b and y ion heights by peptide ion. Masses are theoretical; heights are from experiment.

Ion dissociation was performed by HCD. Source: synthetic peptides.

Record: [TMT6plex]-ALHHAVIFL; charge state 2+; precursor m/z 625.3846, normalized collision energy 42
[551.350, 100%] (b3) / [344.708, 95%] (b4(2+))
[380.227, 75%] (b5(2+)) / [414.291, 25%] (b2)
[429.761, 12%] (b6(2+)) / [301.207, 11%] (b1)
[279.170, 4%] (y2) / [688.409, 4%] (b4)
[759.446, 3%] (b5)

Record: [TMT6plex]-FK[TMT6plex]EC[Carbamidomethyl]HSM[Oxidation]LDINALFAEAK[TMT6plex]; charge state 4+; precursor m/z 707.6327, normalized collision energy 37
[541.607, 100%] (b9(3+)) / [447.313, 99%] (y2)
[617.316, 92%] (b11(3+)) / [576.355, 88%] (y3)
[647.393, 87%] (y4) / [640.995, 82%] (b12(3+))
[376.276, 79%] (y1) / [794.461, 54%] (y5)
[811.907, 45%] (b9(2+)) / [960.989, 33%] (b12(2+))
[925.471, 28%] (b11(2+)) / [580.818, 19%] (b5(2+))
[579.302, 18%] (b10(3+)) / [697.852, 15%] (b7(2+))
[465.570, 14%] (b7(3+)) / [624.334, 13%] (b6(2+))
[868.449, 12%] (b10(2+)) / [503.265, 11%] (b8(3+))
[432.273, 7%] (b3(2+)) / [754.394, 7%] (b8(2+))
[907.545, 7%] (y6) / [416.558, 5%] (b6(3+))
[1017.531, 5%] (b13(2+)) / [512.289, 3%] (b4(2+))
[377.239, 2%] (b1) / [387.548, 2%] (b5(3+))
[397.734, 2%] (y5(2+))

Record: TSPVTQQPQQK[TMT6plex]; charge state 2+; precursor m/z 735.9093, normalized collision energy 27
[729.446, 100%] (y4) / [641.869, 21%] (y9(2+))
[742.373, 16%] (b7) / [376.276, 14%] (y1)
[857.504, 12%] (y5) / [385.208, 9%] (b4)
[504.334, 7%] (y2) / [614.314, 7%] (b6)
[985.563, 6%] (y6) / [486.256, 4%] (b5)
[1086.610, 4%] (y7) / [543.809, 3%] (y7(2+))
[632.393, 3%] (y3) / [493.285, 2%] (y6(2+))

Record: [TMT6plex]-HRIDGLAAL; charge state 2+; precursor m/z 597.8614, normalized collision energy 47
[376.224, 100%] (b4(2+)) / [404.735, 52%] (b5(2+))
[132.102, 30%] (y1) / [461.277, 22%] (b6(2+))
[203.139, 17%] (y2) / [367.229, 17%] (b1)
[751.441, 17%] (b4) / [808.463, 15%] (b5)
[496.796, 12%] (b7(2+)) / [523.330, 9%] (b2)
[921.547, 7%] (b6) / [636.414, 3%] (b3)
[992.584, 3%] (b7) / [828.494, 2%] (y8)

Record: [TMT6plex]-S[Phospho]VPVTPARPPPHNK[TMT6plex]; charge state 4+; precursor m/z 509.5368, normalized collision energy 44
[490.319, 100%] (y2) / [621.867, 70%] (y9(2+))
[559.302, 69%] (b8(2+)) / [376.276, 63%] (y1)
[496.237, 61%] (b2) / [459.772, 33%] (y6(2+))
[411.245, 31%] (y5(2+)) / [692.358, 30%] (b4)
[627.378, 28%] (y3) / [672.391, 26%] (y10(2+))
[724.430, 23%] (y4) / [918.536, 19%] (y6)
[821.483, 17%] (y5) / [314.192, 14%] (y3(2+))
[362.719, 12%] (y4(2+)) / [573.341, 11%] (y8(2+))
[607.828, 9%] (b9(2+)) / [414.914, 8%] (y9(3+))
[770.451, 8%] (y12(2+)) / [593.290, 6%] (b3)
[721.925, 6%] (y11(2+)) / [537.822, 5%] (y7(2+))

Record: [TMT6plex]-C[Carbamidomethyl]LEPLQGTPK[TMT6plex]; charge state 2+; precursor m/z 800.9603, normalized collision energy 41
[473.328, 100%] (y2) / [390.201, 90%] (b1)
[632.328, 65%] (b3) / [503.285, 44%] (b2)
[376.276, 37%] (y1) / [631.398, 19%] (y4)
[729.380, 14%] (b4) / [969.593, 12%] (y7)
[842.464, 11%] (b5) / [759.456, 7%] (y5)
[970.523, 7%] (b6) / [1027.544, 6%] (b7)
[574.376, 5%] (y3) / [1128.592, 3%] (b8)

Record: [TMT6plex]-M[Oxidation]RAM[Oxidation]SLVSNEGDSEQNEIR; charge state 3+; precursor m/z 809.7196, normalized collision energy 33
[788.390, 100%] (y6) / [875.422, 6%] (y7)
[288.203, 5%] (y2) / [659.347, 4%] (y5)
[1047.470, 4%] (y9) / [175.119, 3%] (y1)
[776.868, 3%] (b12(2+)) / [476.251, 2%] (b6(2+))
[525.786, 2%] (b7(2+)) / [690.844, 2%] (b10(2+))
[569.302, 1%] (b8(2+)) / [990.449, 1%] (y8)
[1176.513, 1%] (y10) / [1377.588, 1%] (y12)

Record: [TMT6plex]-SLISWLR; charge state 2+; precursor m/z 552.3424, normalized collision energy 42
[175.119, 100%] (y1) / [630.402, 79%] (b4)
[430.286, 48%] (b2) / [543.370, 46%] (b3)
[317.202, 29%] (b1) / [816.482, 12%] (b5)
[561.314, 11%] (y4) / [674.398, 9%] (y5)
[787.482, 9%] (y6) / [288.203, 8%] (y2)
[474.282, 5%] (y3)

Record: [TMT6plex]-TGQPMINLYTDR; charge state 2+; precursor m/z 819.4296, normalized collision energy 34
[175.119, 100%] (y1) / [516.298, 98%] (b3)
[1122.561, 63%] (y9) / [331.218, 33%] (b1)
[744.391, 29%] (b5) / [388.239, 26%] (b2)
[1307.641, 24%] (y11) / [971.518, 23%] (b7)
[857.475, 20%] (b6) / [1463.740, 19%] (b11)
[1084.602, 16%] (b8) / [781.384, 11%] (y6)
[391.194, 10%] (y3) / [554.257, 9%] (y4)
[667.341, 8%] (y5) / [1247.666, 7%] (b9)
[894.468, 6%] (y7) / [1250.620, 6%] (y10)
[290.146, 5%] (y2) / [1025.508, 5%] (y8)
[613.351, 3%] (b4) / [1348.713, 2%] (b10)
[561.784, 1%] (y9(2+))

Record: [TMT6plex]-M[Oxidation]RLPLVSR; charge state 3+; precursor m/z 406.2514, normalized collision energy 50
[175.119, 100%] (y1) / [571.356, 51%] (y5)
[361.219, 35%] (y3) / [474.303, 34%] (y4)
[262.151, 28%] (y2) / [684.440, 8%] (y6)
[267.157, 4%] (b2(2+)) / [286.182, 4%] (y5(2+))
[420.774, 4%] (y7(2+)) / [377.206, 2%] (b1)
[478.302, 1%] (b6(2+))

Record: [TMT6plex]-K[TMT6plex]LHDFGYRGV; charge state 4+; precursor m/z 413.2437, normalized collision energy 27
[318.204, 100%] (b4(3+)) / [551.294, 100%] (y5)
[476.803, 97%] (b4(2+)) / [419.289, 69%] (b3(2+))
[350.760, 52%] (b2(2+)) / [698.362, 34%] (y6)
[279.862, 29%] (b3(3+)) / [494.272, 17%] (y4)
[367.227, 11%] (b5(3+)) / [813.389, 11%] (y7)
[386.234, 10%] (b6(3+)) / [349.685, 8%] (y6(2+))
[331.209, 7%] (y3) / [578.848, 5%] (b6(2+))
[511.629, 2%] (b9(3+)) / [550.337, 2%] (b5(2+))
[118.086, 1%] (y1) / [175.108, 1%] (y2)
[276.150, 1%] (y5(2+)) / [492.622, 1%] (b8(3+))
[587.428, 1%] (b1) / [700.512, 1%] (b2)

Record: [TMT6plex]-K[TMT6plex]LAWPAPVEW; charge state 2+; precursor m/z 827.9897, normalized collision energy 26
[725.945, 100%] (b9(2+)) / [957.629, 72%] (b4)
[1125.719, 71%] (b6) / [563.363, 60%] (b6(2+))
[530.261, 54%] (y4) / [661.423, 49%] (b8(2+))
[698.351, 37%] (y6) / [771.549, 27%] (b3)
[884.430, 11%] (y7) / [334.140, 7%] (y2)
[611.889, 7%] (b7(2+)) / [700.512, 7%] (b2)
[1321.840, 7%] (b8) / [587.428, 6%] (b1)
[527.844, 5%] (b5(2+)) / [1054.681, 3%] (b5)
[205.097, 2%] (y1) / [601.298, 2%] (y5)
[1450.882, 2%] (b9) / [955.467, 1%] (y8)

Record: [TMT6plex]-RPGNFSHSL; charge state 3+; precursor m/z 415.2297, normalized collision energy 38
[110.071, 100%] (Imm-H) / [444.748, 60%] (b6(2+))
[401.232, 17%] (b5(2+)) / [327.698, 14%] (b4(2+))
[132.102, 13%] (y1) / [219.134, 11%] (y2)
[356.193, 7%] (y3) / [513.278, 5%] (b7(2+))
[386.271, 4%] (b1) / [888.489, 4%] (b6)
[193.639, 2%] (b1(2+)) / [654.388, 2%] (b4)
[801.457, 2%] (b5) / [556.794, 1%] (b8(2+))

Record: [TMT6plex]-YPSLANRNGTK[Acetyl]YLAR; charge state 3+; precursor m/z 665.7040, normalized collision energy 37
[801.939, 100%] (y14(2+)) / [175.119, 78%] (y1)
[393.234, 53%] (b1) / [737.404, 42%] (b11(2+))
[818.936, 38%] (b12(2+)) / [577.318, 29%] (b3)
[690.402, 28%] (b4) / [875.482, 27%] (b6)
[964.521, 26%] (y8) / [910.996, 20%] (b14(2+))
[761.440, 18%] (b5) / [850.478, 18%] (y7)
[522.303, 17%] (y4) / [692.409, 17%] (y5)
[516.295, 10%] (b7(2+)) / [359.240, 8%] (y3)
[753.413, 8%] (y13(2+)) / [246.156, 7%] (y2)
[346.708, 6%] (y5(2+))